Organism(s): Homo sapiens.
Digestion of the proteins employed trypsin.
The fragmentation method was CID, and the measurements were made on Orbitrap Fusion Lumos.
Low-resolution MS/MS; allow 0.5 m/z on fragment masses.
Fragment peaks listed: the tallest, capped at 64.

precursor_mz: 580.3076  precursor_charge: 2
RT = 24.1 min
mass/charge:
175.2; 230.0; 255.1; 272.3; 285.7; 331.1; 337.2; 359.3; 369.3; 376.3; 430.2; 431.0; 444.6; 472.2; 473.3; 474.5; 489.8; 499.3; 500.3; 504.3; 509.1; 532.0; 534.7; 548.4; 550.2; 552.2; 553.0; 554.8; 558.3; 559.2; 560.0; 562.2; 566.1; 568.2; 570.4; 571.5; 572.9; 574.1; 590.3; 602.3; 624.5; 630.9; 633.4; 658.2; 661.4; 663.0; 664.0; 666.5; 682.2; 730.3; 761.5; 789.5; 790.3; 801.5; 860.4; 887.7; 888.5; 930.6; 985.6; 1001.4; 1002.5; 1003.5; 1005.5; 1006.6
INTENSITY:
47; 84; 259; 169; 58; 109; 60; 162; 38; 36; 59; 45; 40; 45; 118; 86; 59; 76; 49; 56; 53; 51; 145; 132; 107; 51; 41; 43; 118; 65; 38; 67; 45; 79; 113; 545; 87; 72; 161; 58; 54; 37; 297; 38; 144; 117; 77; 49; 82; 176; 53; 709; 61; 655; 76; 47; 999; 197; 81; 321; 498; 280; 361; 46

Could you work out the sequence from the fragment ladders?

Converting the precursor at m/z 580.3076 (2+) to neutral mass gives 1158.601 Da.

y series, C-terminal end first, starting from the mass of water plus a proton (19.018):
y1 175.2: +156.2 = R
y2 272.3: +97.1 = P
y4 499.3: +227.0 = a gap that could be A + R, or L/I + N, or Q + V
y5 570.4: +71.1 = A
y6 730.3: +159.9 = C(+57.02)
y7 801.5: +71.2 = A
Last y ion to whole peptide (MH+): 358.1 = E with the terminal +229.16

b-ion ladder, read starting at the N-terminus, from a single proton (1.007):
b1 359.3: +358.3 = E with the terminal +229.16
b2 430.2: +70.9 = A
b3 590.3: +160.1 = C(+57.02)
b4 661.4: +71.1 = A
b5 789.5: +128.1 = Q
b6 888.5: +99.0 = V
b7 985.6: +97.1 = P
Gap between the last b ion and the whole peptide (MH+, less water): 156.0 = R

Record: peptide (tmt)-EAC(cam)AQVPR, matched; mass 1158.602 Da, calculated.

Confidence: 99%
Ions assigned:
mz,ion
888.5,b6
789.5,b5
801.5,y7
571.5,precursor-H2O++
633.4,a4
730.3,y6
272.3,y2
359.3,b1
590.3,b3
661.4,b4
570.4,y5
985.6,b7
499.3,y4
790.3,b5 isotope
430.2,b2
175.2,y1